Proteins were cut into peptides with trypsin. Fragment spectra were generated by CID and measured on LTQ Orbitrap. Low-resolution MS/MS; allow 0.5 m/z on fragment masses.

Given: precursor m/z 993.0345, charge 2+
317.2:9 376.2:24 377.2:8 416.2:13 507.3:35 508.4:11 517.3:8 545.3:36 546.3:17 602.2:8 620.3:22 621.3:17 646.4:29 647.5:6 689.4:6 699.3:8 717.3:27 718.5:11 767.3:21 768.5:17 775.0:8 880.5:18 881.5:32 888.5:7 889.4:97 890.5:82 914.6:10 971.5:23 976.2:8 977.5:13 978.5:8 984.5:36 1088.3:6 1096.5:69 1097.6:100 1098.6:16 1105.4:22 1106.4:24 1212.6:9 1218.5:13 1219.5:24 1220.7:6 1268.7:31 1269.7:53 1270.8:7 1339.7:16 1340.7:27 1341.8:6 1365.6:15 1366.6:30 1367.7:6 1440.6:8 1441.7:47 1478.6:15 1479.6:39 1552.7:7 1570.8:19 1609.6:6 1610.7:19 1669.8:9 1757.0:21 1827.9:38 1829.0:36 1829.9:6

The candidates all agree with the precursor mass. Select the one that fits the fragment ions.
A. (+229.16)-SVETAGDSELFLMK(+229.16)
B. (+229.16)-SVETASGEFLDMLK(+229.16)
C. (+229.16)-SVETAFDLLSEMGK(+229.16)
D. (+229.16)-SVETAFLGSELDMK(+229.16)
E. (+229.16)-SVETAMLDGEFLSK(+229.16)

Candidate A, (+229.16)-SVETAGDSELFLMK(+229.16). Match counts for b and y ions: 21 for A, 12 for B, 11 for C, 13 for D and 10 for E.

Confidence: secure, 99%
Annotation: 317.2 b1 | 376.2 y1 | 377.2 y1+i | 416.2 b2 | 507.3 y2 | 508.4 y2+i | 517.3 a3 | 545.3 b3 | 546.3 b3+i | 620.3 y3 | 646.4 b4 | 647.5 b4+i | 689.4 a5 | 699.3 b5-H2O | 717.3 b5 | 718.5 b5+i | 767.3 y4 | 880.5 y5 | 889.4 b7 | 1096.5 y7 | 1105.4 b9 | 1218.5 b10 | 1268.7 y9 | 1339.7 y10 | 1365.6 b11 | 1440.6 y11 | 1478.6 b12 | 1552.7 y12-NH3 | 1609.6 b13